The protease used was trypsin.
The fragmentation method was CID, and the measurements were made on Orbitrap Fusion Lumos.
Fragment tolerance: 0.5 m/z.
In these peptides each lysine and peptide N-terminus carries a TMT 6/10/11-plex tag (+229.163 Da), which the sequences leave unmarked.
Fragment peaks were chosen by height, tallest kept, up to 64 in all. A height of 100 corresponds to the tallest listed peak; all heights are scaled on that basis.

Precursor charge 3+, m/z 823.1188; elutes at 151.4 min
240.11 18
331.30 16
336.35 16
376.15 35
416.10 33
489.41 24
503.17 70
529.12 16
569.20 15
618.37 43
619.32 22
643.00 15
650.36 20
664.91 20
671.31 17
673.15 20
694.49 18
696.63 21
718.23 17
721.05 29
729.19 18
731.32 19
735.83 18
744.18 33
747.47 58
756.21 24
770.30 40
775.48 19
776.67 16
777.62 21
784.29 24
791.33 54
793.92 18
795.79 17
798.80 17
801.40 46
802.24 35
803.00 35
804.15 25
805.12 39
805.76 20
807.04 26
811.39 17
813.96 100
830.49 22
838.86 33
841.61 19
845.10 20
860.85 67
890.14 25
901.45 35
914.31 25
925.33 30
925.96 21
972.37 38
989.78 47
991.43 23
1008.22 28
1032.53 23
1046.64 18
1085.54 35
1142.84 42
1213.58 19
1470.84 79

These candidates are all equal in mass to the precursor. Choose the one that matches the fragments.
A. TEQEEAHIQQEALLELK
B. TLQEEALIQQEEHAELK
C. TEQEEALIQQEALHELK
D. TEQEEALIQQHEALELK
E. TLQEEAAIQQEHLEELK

Candidate E, TLQEEAAIQQEHLEELK. The number of matched b and y ions is 11 for A, 12 for B, 9 for C, 11 for D and 17 for E.

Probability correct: 99%
What each peak is:
y1 +K: 376.15
y2 +L: 489.41
y3 +E: 618.37
y4 +E: 747.47
y11^2+: 784.29
b1 +T: 331.30
b5: 830.49
b6 +A: 901.45
b7 +A: 972.37
b8 +I: 1085.54
b9 +Q: 1213.58
b10^2+ +Q: 671.31
b11 +E: 1470.84
b11^2+: 735.83
b13^2+ +HL: 860.85
b14^2+ +E: 925.33
b15^2+ +E: 989.78
b16^2+ +L: 1046.64
y3 M+1: 619.32